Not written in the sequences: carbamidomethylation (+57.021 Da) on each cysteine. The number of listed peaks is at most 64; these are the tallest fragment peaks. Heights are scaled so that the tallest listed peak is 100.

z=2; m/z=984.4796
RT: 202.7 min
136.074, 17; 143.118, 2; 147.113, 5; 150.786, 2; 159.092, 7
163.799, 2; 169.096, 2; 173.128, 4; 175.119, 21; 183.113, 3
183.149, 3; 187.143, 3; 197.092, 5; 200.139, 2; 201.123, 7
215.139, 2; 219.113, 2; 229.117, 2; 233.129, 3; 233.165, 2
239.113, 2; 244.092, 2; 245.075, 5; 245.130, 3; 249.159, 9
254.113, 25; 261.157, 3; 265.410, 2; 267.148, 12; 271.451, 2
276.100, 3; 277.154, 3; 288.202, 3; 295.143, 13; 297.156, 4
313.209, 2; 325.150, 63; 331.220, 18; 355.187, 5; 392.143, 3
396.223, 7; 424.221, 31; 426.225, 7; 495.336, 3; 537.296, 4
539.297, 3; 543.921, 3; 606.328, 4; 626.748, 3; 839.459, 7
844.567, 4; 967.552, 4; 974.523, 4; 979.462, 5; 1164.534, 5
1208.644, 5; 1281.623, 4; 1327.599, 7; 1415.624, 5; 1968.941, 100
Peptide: VN(-nh3)GAVISYWFCELDRR (weak)
Precursor neutral mass: 1966.945 Da
Fragment annotation:
imm. Y	136.074
imm. W	159.092
a2	169.096
int(IS-CO)	173.128
y1	175.119
int(IS-H2O)	183.113
b2	197.092
int(IS)	201.123
int(LD)	229.117
b3	254.113
a4	297.156
y2-H2O	313.209
b4	325.150
y2	331.220
a5	396.223
b5	424.221
b6	537.296
b7-H2O	606.328
y8-NH3	1164.534
y9-NH3	1327.599

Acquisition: The analysed material came from Schistosoma mansoni. Conditions of this sample: material: male posterior third (back end); time: adult, 45 days after mouse infection; sex: male. The digest was prepared with trypsin.